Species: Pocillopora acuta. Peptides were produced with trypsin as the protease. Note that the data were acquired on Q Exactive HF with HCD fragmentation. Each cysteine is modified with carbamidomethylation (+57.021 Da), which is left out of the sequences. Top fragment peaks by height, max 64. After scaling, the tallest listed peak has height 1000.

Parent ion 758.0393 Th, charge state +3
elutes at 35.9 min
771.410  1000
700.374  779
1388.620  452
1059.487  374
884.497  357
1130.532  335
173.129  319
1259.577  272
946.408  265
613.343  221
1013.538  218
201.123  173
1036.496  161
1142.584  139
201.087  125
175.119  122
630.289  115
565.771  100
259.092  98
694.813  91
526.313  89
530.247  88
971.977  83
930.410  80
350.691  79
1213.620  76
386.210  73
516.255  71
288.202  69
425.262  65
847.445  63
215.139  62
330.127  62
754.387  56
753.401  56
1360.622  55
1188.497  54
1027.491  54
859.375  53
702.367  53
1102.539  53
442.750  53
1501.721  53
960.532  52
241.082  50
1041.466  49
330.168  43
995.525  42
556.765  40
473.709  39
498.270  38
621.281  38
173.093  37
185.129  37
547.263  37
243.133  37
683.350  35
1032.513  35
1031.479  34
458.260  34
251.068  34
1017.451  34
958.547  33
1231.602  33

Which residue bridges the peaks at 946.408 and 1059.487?
They sit 113.079 apart, and that matches leucine or isoleucine (L/I) (residue mass 113.084).

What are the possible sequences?
SLESERDELAEELASSTHLR
Estimated confidence: confident

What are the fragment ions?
[(173.093, "internal AE-CO"), (173.129, "a2"), (175.119, "y1"), (185.129, "internal LA"), (201.087, "internal AE"), (201.123, "b2"), (215.139, "internal LE-CO"), (241.082, "internal EE-H2O"), (243.133, "internal LE"), (259.092, "internal EE"), (288.202, "y2"), (330.127, "internal AEE"), (330.168, "b3"), (350.691, "y6++"), (386.210, "y7++"), (425.262, "y3"), (442.750, "y8++"), (473.709, "b8++"), (498.270, "y9-H2O++"), (526.313, "y4"), (530.247, "b9++"), (556.765, "b10-H2O++"), (565.771, "b10++"), (613.343, "y5"), (621.281, "b11-H2O++"), (630.289, "b11++"), (683.350, "y6-NH3"), (694.813, "b12++"), (700.374, "y6"), (753.401, "y7-H2O"), (754.387, "y7-NH3"), (771.410, "y7"), (884.497, "y8"), (946.408, "b8"), (971.977, "y17++"), (995.525, "y9-H2O"), (1013.538, "y9"), (1027.491, "y18-H2O++"), (1036.496, "y18++"), (1059.487, "b9"), (1102.539, "a10"), (1130.532, "b10"), (1142.584, "y10"), (1213.620, "y11"), (1259.577, "b11"), (1360.622, "a12"), (1388.620, "b12")]

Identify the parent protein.
Myosin motor domain-containing protein (pdam_00005731, A0A3M6UZZ8, Pocillopora damicornis), residues 1709 to 1728; number of other genes with the same peptide: 1.

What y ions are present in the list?
y1, y2, y3, y4, y5, y6, y7, y8, y9, y10, y11, y17 and y18.